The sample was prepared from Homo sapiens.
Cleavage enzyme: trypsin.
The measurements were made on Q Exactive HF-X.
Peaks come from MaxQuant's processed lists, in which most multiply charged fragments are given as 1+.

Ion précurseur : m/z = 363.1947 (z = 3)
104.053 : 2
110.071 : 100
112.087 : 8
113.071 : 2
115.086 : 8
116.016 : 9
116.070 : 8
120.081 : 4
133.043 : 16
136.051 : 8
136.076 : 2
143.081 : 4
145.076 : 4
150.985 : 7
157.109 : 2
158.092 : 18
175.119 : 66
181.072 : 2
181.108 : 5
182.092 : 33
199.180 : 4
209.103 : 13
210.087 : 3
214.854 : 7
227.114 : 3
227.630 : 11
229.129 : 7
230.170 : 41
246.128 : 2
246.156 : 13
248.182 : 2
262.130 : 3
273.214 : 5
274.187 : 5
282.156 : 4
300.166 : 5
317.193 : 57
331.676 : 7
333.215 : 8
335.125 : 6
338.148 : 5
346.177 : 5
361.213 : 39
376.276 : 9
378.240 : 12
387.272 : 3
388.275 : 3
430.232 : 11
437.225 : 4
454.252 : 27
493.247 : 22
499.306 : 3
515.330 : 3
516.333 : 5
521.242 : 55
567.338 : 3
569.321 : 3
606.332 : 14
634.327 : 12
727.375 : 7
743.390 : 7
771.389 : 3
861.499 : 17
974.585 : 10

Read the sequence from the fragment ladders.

The precursor ion at m/z 363.1947 carries charge 3+, so its neutral mass is 1086.562 Da.

The y-ion series, read from the C-terminus, with a start of 19.018 (water plus a proton):
y1 175.119: +156.101 = R
y2 246.156: +71.037 = A
y3 317.193: +71.037 = A
y4 454.252: +137.059 = H
y5 567.338: +113.086 = L/I
Step from the final y ion to the whole peptide (MH+): 520.23 = a gap that could be C(+57.02) + M, after taking off the terminal +229.16

b series | from N-terminus | start H+ (1.007):
b1 361.213: +360.206 = M with the terminal +229.16
b2 521.242: +160.029 = C(+57.02)
b3 634.327: +113.085 = L/I
b4 771.389: +137.062 = H
Taking water and the last b ion from MH+ leaves 298.17 = a gap, not read here

The matched sequence, (tmt)-MC(cam)LHAAR, has a theoretical mass of 1086.563 Da. The mass differences alone cannot distinguish L from I.

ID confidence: 99%
Identified fragments: y1 at 175.119, y2 at 246.156, y3 at 317.193, y4 at 454.252, y4^2 at 227.630, y5 at 567.338, b1 at 361.213, b2 at 521.242, b3 at 634.327, b4 at 771.389, y1-18 at 157.109, y1-17 at 158.092, y2-17 at 229.129, y3-17 at 300.166, y4-17 at 437.225, a1 at 333.215, a2 at 493.247, a3 at 606.332, a4 at 743.390, int. AA-28 at 115.086, int. AA at 143.081, int. HA-28 at 181.108, int. HA at 209.103, imm. M at 104.053, imm. H at 110.071, imm. R-17 at 112.087, imm. C(cam) at 133.043, tag ion at 230.170